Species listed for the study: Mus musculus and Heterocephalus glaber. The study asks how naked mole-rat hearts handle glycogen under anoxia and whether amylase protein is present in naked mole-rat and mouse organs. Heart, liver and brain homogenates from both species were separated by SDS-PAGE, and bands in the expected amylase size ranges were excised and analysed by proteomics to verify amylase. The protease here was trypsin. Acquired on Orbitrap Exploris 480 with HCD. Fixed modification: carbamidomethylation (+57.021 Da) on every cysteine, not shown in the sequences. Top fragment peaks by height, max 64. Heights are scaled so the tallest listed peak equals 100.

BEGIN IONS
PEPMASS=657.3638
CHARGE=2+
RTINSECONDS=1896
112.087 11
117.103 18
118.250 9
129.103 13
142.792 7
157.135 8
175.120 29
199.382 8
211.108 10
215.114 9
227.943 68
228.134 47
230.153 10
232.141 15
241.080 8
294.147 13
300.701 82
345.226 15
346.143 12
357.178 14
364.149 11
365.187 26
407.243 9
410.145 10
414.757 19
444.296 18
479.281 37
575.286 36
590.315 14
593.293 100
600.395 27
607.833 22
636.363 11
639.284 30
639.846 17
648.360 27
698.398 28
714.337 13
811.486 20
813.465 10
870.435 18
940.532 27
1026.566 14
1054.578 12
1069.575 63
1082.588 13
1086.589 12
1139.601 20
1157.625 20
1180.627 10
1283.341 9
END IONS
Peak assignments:
112.087	imm. R-NH3
175.120	y1
211.108	b2-NH3
215.114	y2-NH3
228.134	b2
232.141	y2
300.701	y5(2+)
345.226	y3
357.178	b3
414.757	y7(2+)
444.296	y4
479.281	y8(2+)
600.395	y5
607.833	y10(2+)
648.360	parent-H2O(2+)
698.398	y6-NH3
714.337	b6
811.486	y7-NH3
870.435	b7
940.532	y8-NH3
1069.575	y9-NH3
1082.588	b9
1086.589	y9
1139.601	b10
Call: VQEEIDRVIGR
ID confidence: 99%
Formula: C55H96N18O19; Calculated mass: 1312.7099 Da; Share of listed intensity explained: 54%; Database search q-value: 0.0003; Order not shown by the fragments: I5-D6